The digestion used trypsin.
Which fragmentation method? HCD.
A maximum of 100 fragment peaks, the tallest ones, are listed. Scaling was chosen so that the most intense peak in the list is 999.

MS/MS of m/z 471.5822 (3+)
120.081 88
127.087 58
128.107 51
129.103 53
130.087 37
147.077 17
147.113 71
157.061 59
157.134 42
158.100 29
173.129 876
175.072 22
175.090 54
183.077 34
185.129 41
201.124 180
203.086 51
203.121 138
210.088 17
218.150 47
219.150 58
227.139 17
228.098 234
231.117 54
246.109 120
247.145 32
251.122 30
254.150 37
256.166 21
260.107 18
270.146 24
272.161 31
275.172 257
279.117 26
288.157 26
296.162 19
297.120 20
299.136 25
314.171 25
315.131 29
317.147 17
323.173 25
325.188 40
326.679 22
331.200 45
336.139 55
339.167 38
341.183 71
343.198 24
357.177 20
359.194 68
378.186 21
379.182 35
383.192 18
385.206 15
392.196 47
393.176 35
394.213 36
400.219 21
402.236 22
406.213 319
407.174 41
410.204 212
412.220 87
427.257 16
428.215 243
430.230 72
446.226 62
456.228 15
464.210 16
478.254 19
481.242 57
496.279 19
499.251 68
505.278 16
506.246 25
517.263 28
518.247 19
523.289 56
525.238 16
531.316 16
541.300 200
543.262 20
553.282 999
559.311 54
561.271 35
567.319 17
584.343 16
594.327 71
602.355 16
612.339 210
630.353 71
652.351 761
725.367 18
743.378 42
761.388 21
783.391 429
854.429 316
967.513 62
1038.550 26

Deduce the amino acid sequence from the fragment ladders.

The precursor appears at m/z 471.5822 with charge 3+; its neutral mass is 1411.725 Da.

y series, read from the C-terminus, starting from water plus a proton (19.018):
y1 147.113: +128.095 = K
y2 218.150: +71.037 = A
y3 275.172: +57.022 = G
y4 406.213: +131.041 = M
y5 553.282: +147.069 = F
y6 652.351: +99.069 = V
y7 783.391: +131.040 = M
y8 854.429: +71.038 = A
y9 967.513: +113.084 = L/I
y10 1038.550: +71.037 = A
Mass difference, last y ion to MH+: 374.18 = an unassigned stretch

The b-ion series, read from the N-terminus, with a start of 1.007 (one proton):
b2 201.124: +200.117 = a gap consistent with L/I + S, or T + V
b3 288.157: +87.033 = S
b5 446.226: +158.069 = a gap consistent with A + S, or G + T
b6 559.311: +113.085 = L/I
b7 630.353: +71.042 = A
b8 761.388: +131.035 = M

Across the two ladders, b 288.157 to the complement of y 1038.550: 87.03 = S

These steps get as far as [gap 200.117]SSALAMVFMGAK, leaving the gaps open. I and L are not distinguished.

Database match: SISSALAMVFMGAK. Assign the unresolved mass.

200.117 Da is SI, whose residues add up to 200.116.
Whole peptide: calculated 1411.720 Da, measured 1411.725.

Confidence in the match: almost certain
Fragment matches: imm F (120.081) | y1-H2O (129.103) | y1-NH3 (130.087) | internal SS-CO (147.077) | y1 (147.113) | internal SS-H2O (157.061) | internal AL-CO (157.134) | a2 (173.129) | internal SS (175.072) | internal AM-CO (175.090) | internal AL (185.129) | b2 (201.124) | internal AM (203.086) | internal MV-CO (203.121) | y2 (218.150) | internal VF-CO (219.150) | internal SSA-H2O (228.098) | internal MV (231.117) | internal SSA (246.109) | internal VF (247.145) | internal FM-CO (251.122) | internal SAL-H2O (254.150) | internal ALA (256.166) | internal MGA (260.107) | b3-H2O (270.146) | internal SAL (272.161) | y3 (275.172) | internal FM (279.117) | b3 (288.157) | y6^2 (326.679) | internal FMG (336.139) | internal SALA (343.198) | b4-H2O (357.177) | internal ISSA (359.194) | internal MVF (378.186) | y7^2 (392.196) | y4 (406.213) | internal FMGA (407.174) | b5-H2O (428.215) | b5 (446.226) | a6 (531.316) | b6-H2O (541.300) | y5 (553.282) | b6 (559.311) | a7 (602.355) | b7-H2O (612.339) | b7 (630.353) | y6 (652.351) | b8-H2O (743.378) | b8 (761.388) | y7 (783.391) | y8 (854.429) | y9 (967.513) | y10 (1038.550)